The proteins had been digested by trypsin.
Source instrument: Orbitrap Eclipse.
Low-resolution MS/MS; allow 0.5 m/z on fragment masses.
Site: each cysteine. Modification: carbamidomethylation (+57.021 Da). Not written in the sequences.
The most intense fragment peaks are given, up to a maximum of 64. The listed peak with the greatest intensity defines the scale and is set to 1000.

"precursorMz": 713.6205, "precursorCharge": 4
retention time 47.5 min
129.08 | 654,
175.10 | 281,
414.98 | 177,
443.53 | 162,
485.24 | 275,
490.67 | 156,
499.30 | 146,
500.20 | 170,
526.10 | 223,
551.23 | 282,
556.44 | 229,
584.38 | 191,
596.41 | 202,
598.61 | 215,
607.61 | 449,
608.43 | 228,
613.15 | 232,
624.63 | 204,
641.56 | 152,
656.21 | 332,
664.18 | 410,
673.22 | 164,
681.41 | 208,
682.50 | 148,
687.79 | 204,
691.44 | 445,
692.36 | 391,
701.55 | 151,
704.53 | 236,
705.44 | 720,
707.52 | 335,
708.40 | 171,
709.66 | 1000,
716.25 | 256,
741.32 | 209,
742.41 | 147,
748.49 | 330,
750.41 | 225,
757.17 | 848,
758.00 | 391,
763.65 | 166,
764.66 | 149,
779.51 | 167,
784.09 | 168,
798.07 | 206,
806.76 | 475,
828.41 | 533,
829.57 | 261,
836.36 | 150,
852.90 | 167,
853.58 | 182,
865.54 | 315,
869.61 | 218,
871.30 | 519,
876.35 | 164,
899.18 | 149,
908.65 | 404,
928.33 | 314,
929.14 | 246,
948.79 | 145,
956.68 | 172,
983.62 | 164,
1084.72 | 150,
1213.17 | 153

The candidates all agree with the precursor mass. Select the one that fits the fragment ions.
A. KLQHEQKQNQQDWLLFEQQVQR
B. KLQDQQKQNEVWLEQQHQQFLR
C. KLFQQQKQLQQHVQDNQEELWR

Answer: B, KLQDQQKQNEVWLEQQHQQFLR. Matches (b and y ions) = 4 for A, 23 for B and 7 for C.

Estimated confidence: high
Explained peaks:
175.10	y1
414.98	y6++
485.24	b4
556.44	b9++
607.61	y9++
613.15	b5 or y14-H2O+++
691.44	y5
704.53	y16+++
741.32	b6
757.17	y11++
763.65	b12++
806.76	y12++ or b19+++
828.41	y6
829.57	y6 M+1
869.61	b7
871.30	y13++
908.65	y21+++
928.33	y14++
948.79	b15++
956.68	y7
1084.72	y8